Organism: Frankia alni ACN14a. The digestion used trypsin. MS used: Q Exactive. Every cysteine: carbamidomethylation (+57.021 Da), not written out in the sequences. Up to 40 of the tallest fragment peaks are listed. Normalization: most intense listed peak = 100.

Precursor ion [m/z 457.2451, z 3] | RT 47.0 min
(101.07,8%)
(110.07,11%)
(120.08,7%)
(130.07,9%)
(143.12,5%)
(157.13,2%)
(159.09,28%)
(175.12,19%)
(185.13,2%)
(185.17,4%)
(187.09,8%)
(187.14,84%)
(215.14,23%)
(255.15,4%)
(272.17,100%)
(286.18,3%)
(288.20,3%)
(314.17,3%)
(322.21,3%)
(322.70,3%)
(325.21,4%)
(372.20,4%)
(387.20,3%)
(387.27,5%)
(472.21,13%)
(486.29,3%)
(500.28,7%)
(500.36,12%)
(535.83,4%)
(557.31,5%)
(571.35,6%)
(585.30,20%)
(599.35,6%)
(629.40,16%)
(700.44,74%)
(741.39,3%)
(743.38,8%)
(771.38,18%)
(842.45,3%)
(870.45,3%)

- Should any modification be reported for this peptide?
  No, none to report.

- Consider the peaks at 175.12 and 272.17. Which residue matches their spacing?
  Taking the difference yields 97.05, in agreement with proline (P), residue mass 97.05.

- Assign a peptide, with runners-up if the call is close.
  ERGELWVLDPR (prob. 0.99)

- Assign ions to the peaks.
  175.12,y1
272.17,y2
387.20,y3
500.28,y4
599.35,y5
472.21,b4
585.30,b5
771.38,b6
870.45,b7
255.15,y2-NH3
557.31,a5
743.38,a6
842.45,a7
159.09,W immonium
Further peaks fit a co-eluting peptide: TLAEIVLR, 2+, precursor 457.79. Ions: b2 215.14, y2 288.20, y3 387.27, y4 500.36, y5 629.40, y6 700.44